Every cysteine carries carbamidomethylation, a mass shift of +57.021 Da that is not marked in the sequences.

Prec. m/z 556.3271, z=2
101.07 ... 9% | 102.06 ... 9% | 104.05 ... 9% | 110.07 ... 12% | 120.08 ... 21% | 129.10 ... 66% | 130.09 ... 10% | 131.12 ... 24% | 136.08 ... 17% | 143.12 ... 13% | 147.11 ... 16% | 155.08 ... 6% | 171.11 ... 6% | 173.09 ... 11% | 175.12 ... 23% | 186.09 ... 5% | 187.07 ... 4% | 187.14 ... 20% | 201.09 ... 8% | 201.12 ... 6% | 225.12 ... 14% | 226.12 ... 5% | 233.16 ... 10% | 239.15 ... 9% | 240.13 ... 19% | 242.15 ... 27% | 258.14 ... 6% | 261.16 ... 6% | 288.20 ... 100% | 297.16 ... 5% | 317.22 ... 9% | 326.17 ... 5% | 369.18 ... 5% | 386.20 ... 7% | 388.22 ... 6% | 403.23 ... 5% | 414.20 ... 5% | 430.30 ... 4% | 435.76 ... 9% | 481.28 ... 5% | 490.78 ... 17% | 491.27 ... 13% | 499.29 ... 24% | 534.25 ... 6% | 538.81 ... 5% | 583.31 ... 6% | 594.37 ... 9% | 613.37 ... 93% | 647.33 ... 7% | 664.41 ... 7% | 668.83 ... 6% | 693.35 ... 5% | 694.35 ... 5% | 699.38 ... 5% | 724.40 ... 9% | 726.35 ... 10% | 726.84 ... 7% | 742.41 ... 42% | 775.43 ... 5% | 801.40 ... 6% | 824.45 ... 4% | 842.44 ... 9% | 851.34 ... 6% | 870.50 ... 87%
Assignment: IQKEPIDLR
Estimated probability: 99%
Lower-ranked matches: none found
Formula: C49H86N14O15; Calculated mass: 1110.6397 Da; Precursor error: -0.1 ppm; Intensity explained: 55%; Bond coverage: 6 of 8; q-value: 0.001; Termini: one end was not made by the enzyme
Peak labels: 175.12 is y1, 288.20 is y2, 403.23 is y3, 613.37 is y5, 742.41 is y6, 870.50 is y7, 435.76 is y7++, 242.15 is b2, 499.29 is b4, 824.45 is b7, 386.20 is y3-NH3, 724.40 is y6-H2O, 490.78 is y8-H2O++, 491.27 is y8-NH3++, 225.12 is b2-NH3, 481.28 is b4-H2O, 240.13 is internal KE-H2O, 258.14 is internal KE, 326.17 is internal PID, 101.07 is Q immonium, 102.06 is E immonium

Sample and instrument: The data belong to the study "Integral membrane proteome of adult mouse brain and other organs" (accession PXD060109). The sample was prepared from Mus musculus. Recorded for this sample: genotype: wild type; material: forebrain; extract: integral membrane fraction (carbonate-extracted); time: adult. Protease: trypsin.